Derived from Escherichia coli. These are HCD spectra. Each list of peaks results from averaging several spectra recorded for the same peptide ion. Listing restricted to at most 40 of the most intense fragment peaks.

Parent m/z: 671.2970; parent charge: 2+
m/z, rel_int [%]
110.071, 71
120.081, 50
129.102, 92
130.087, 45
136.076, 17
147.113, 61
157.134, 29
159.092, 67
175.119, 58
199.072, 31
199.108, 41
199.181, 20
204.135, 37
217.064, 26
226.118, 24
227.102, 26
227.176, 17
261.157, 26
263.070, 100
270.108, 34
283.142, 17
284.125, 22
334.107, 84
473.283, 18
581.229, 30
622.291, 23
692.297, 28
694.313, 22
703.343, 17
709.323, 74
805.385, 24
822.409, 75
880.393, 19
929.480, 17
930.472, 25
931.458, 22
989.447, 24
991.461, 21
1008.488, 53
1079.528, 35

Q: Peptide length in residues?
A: The peptide has 12 residues.

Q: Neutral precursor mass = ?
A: A neutral mass of 1340.579 Da follows from (m/z − 1.00728) × 2.

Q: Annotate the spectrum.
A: 283.142 -> y2, 622.291 -> y6, 709.323 -> y7, 822.409 -> y8, 1008.488 -> y9, 1079.528 -> y10, 263.070 -> b2, 334.107 -> b3, 692.297 -> y7-NH3, 805.385 -> y8-NH3, 991.461 -> y9-NH3, 199.072 -> b2-CH4SO, 270.108 -> b3-CH4SO, 159.092 -> imm. W

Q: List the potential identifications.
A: M(+15.99)DAWLSGPNANK with a sodium ion in place of a proton (+21.982 Da) (unlocalised) - confident, 99%

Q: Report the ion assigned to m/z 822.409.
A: m/z: 822.409 | Ion: y8 | Description: the last 8 residues (LSGPNANK), charge 1+